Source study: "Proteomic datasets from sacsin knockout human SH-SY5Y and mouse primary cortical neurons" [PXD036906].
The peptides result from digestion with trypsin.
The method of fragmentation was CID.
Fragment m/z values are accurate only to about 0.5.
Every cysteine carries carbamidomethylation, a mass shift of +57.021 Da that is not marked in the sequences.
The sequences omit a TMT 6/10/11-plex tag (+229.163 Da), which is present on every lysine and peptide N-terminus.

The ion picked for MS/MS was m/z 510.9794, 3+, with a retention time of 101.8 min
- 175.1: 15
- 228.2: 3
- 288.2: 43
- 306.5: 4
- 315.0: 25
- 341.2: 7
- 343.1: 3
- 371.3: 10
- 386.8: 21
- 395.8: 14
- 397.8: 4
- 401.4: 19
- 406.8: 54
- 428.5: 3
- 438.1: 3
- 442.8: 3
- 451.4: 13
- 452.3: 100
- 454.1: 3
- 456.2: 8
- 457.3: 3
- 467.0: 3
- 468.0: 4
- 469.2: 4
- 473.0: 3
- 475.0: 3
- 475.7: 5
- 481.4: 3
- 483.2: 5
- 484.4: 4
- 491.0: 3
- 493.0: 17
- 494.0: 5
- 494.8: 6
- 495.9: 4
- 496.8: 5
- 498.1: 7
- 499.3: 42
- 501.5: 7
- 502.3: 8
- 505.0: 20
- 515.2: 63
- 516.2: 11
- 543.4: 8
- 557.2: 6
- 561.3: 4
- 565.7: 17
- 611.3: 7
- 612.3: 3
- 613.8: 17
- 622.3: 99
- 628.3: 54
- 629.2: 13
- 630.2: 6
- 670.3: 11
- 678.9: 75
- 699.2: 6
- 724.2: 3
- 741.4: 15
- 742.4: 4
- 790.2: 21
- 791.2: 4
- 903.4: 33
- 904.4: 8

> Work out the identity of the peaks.
y1 175.1, y2 288.2, y3 401.4, y4 515.2, y5 628.3, y6 741.4, y6++ 371.3, y7++ 451.4, y8++ 494.8, b1 343.1, b2 456.2, b3 543.4, b5 790.2, b5++ 395.8, b6 903.4, b6++ 452.3, b8++ 565.7, b9++ 622.3, b10++ 678.9, b5-H2O++ 386.8, y5++ or a1 315.0, b9-H2O++ or b9-NH3++ 613.8, parent-H2O+++ 505.0, b2 13C 457.3, y4 13C 516.2, y5 13C 629.2, y6 13C 742.4, b5 13C 791.2, b6 13C 904.4

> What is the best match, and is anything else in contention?
ILSSCLLNLIR
Reliability: high